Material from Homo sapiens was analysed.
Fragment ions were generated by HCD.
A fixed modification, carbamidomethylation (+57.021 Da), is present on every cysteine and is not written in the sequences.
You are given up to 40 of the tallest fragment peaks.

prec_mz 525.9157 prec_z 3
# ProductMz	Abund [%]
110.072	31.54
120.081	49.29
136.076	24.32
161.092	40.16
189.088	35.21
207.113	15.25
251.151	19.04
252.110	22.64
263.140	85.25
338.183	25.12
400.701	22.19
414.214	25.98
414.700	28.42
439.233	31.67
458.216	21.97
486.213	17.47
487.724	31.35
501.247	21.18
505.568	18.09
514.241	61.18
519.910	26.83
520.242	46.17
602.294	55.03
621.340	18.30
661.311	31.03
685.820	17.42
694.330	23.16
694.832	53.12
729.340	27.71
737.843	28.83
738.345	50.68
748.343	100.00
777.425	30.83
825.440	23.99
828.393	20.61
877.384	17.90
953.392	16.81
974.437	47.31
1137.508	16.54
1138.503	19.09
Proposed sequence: TSLHYPESFNHPF
Estimated confidence: high, 99%
Modifications: none | Calculated monoisotopic mass: 1574.7154 Da | Mass error: +6.3 ppm | Share of listed intensity explained: 85% | Backbone bonds with an ion: 9 of 12 | Precursor neutral mass: 1574.725 Da | Residues whose order the peaks leave open: L3-H4, N10-H11, P12-F13
Peak assignments: 110.07 (imm. H), 120.08 (imm. F), 136.08 (imm. Y), 161.09 (a2), 189.09 (b2), 251.15 (LH internal), 252.11 (NH internal), 263.14 (y2), 338.18 (SLH internal), 414.21 (LHY internal), 414.70 (b7++), 439.23 (b4), 458.22 (b8++), 486.21 (SFNH internal), 487.72 (y8++), 501.25 (SLHY internal), 514.24 (y4), 519.91 (parent-H2O+++), 520.24 (parent-NH3+++), 602.29 (b5), 661.31 (y5), 685.82 (y11-NH3++), 694.33 (y11++), 729.34 (y12-NH3++), 737.84 (y12++), 738.35 (y12++ isotope), 748.34 (y6), 828.39 (b7), 877.38 (y7), 974.44 (y8), 1137.51 (y9), 1138.50 (y9 isotope)